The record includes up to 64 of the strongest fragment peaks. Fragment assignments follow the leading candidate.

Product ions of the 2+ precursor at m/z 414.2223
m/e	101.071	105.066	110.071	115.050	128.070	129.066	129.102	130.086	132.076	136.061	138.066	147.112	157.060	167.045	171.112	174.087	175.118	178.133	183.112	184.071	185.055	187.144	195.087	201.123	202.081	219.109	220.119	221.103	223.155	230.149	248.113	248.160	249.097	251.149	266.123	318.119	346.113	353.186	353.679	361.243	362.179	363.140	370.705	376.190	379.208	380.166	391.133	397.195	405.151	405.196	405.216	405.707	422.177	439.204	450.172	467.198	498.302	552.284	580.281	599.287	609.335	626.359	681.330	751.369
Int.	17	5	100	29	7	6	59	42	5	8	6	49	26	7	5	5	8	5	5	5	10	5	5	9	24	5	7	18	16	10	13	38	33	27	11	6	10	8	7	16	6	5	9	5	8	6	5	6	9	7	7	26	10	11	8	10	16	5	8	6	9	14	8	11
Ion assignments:
147.112,y1 +K
248.160,y2 +T
361.243,y3 +L
498.302,y4 +H
626.359,y5 +Q
370.705,y6(2+) +N
202.081,b2 +SN
467.198,b4 +QH
580.281,b5 +L
681.330,b6 +T
129.102,y1-H2O
130.086,y1-NH3
230.149,y2-H2O
609.335,y5-NH3
184.071,b2-H2O
185.055,b2-NH3
450.172,b4-NH3
174.087,a2
439.204,a4
552.284,a5
405.216,p-H2O(2+)
405.707,p-NH3(2+)
223.155,internal HL-CO
251.149,internal HL
266.123,internal QH
379.208,internal QHL
380.166,internal NQH
101.071,immonium Q
110.071,immonium H
Peptide: SNQHLTK
ID confidence: 0.99
Formula: C34H58N12O12
Share of listed intensity explained: 64%
Backbone bonds with an ion: 6 of 6
From protein: BMA-PQN-22 (Bma-pqn-22, A0A4E9ETY6)

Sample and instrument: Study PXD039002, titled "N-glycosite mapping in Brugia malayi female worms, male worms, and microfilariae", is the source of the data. Organism of origin: Brugia malayi. Proteolytic enzyme: trypsin. Tandem mass spectra were obtained on Q Exactive.